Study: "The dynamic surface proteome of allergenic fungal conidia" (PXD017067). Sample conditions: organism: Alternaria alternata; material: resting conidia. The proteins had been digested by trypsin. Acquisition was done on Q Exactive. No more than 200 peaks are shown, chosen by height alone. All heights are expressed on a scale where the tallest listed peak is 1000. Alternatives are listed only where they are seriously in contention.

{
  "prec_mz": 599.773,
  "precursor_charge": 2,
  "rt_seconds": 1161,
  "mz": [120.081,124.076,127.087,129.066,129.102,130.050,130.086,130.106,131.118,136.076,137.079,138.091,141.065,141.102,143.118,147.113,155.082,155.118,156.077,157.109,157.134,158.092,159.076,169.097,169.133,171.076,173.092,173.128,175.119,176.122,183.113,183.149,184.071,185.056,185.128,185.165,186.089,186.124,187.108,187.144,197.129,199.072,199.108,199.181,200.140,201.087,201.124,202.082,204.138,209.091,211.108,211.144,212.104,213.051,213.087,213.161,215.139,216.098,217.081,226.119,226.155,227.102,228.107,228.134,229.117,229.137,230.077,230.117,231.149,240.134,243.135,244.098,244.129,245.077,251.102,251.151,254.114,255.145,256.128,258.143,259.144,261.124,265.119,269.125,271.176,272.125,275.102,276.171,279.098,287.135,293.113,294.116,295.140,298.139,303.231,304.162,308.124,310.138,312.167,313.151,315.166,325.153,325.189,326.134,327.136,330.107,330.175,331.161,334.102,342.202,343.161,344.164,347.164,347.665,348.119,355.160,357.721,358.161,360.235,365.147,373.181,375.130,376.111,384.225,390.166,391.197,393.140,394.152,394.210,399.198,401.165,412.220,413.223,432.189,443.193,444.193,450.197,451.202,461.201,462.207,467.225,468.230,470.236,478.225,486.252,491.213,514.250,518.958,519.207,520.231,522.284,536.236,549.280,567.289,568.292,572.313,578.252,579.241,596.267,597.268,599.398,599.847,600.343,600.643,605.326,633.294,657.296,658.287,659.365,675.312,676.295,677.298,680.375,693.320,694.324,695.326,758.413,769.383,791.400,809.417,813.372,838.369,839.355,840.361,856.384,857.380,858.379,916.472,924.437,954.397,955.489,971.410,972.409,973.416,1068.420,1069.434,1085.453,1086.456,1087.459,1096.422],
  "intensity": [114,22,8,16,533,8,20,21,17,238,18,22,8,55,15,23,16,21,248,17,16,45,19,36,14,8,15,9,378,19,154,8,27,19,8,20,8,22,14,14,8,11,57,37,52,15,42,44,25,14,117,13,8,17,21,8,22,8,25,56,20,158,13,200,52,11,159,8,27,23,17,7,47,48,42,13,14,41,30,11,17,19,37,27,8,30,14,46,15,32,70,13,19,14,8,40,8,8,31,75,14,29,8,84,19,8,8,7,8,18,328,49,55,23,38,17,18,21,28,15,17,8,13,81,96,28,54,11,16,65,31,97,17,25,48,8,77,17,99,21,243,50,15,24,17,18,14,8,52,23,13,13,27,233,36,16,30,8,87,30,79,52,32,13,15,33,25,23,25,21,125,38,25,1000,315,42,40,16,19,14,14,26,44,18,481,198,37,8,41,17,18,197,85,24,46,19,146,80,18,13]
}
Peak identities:
175.119: y1 +R
304.162: y2 +E
467.225: y3 +Y
596.267: y4 +E
693.320: y5 +P
347.164: y5^2+
856.384: y6 +Y
971.410: y7 +D
1085.453: y8 +N
228.134: b2 +IN
343.161: b3 +D
157.109: y1-H2O
158.092: y1-NH3
287.135: y2-NH3
450.197: y3-NH3
578.252: y4-H2O
579.241: y4-NH3
675.312: y5-H2O
676.295: y5-NH3
838.369: y6-H2O
839.355: y6-NH3
1068.420: y8-NH3
211.108: b2-NH3
325.153: b3-H2O
326.134: b3-NH3
200.140: a2
315.166: a3
199.108: int PE-CO
202.082: int ND-CO
209.091: int PE-H2O
227.102: int PE
230.077: int ND
251.102: int DY-CO
261.124: int YP
265.119: int EY-CO
275.102: int EY-H2O
279.098: int DY
293.113: int EY
390.166: int YPE
393.140: int NDY
519.207: int PEYE
136.076: imm Y
137.079: imm Y 13C
176.122: y1 13C
228.107: int PE 13C
229.137: b2 13C
294.116: int EY 13C
327.136: b3-NH3 13C
344.164: b3 13C
347.665: y5^2+ 13C
451.202: y3-NH3 13C
468.230: y3 13C
597.268: y4 13C
677.298: y5-NH3 13C
694.324: y5 13C
695.326: y5 13C2
840.361: y6-NH3 13C
972.409: y7 13C
973.416: y7 13C2
1086.456: y8 13C
1087.459: y8 13C2
Peptide call: INDYPEYER (very high, 99%)
Modified residues: none | Molecular formula: C53H75N13O19 | Explained intensity: 56% | Cleavages seen: 8 of 8 | Observed mass: 1197.531 Da | Specificity: one end was not made by the enzyme | Order taken from the database: none